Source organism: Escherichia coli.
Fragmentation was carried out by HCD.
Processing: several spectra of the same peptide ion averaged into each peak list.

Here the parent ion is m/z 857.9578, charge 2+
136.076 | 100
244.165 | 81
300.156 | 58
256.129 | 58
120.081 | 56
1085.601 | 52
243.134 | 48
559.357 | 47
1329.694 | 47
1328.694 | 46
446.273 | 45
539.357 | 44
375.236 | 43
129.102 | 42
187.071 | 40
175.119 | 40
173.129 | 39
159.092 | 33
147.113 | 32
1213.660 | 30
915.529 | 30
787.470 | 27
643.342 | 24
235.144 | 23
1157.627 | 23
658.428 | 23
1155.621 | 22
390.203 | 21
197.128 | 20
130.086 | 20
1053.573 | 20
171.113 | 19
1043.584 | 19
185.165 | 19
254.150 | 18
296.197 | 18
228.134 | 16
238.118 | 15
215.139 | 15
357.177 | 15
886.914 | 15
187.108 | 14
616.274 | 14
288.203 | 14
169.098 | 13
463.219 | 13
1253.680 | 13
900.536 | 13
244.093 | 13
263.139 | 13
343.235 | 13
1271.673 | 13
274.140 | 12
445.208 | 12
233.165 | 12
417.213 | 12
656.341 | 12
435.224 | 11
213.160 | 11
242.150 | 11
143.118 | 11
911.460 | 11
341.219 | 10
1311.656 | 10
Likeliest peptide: VSSIGNNQQEVLASLR
Confidence: very high
Formula: C71H123N23O26
Intensity explained: 33%
Bond coverage: 14 of 15
Protein's organism: Escherichia coli
Stretches of unproven order: V1-S2
Identified fragments: 175.12 is y1, 288.20 is y2, 375.24 is y3, 446.27 is y4, 559.36 is y5, 658.43 is y6, 787.47 is y7, 915.53 is y8, 1043.58 is y9, 1157.63 is y10, 1271.67 is y11, 1328.69 is y12, 187.11 is b2, 274.14 is b3, 1311.66 is y12-17, 656.34 is y12-17^2, 169.10 is b2-18, 256.13 is b3-18, 357.18 is int QEV, 1329.69 is y12 M+1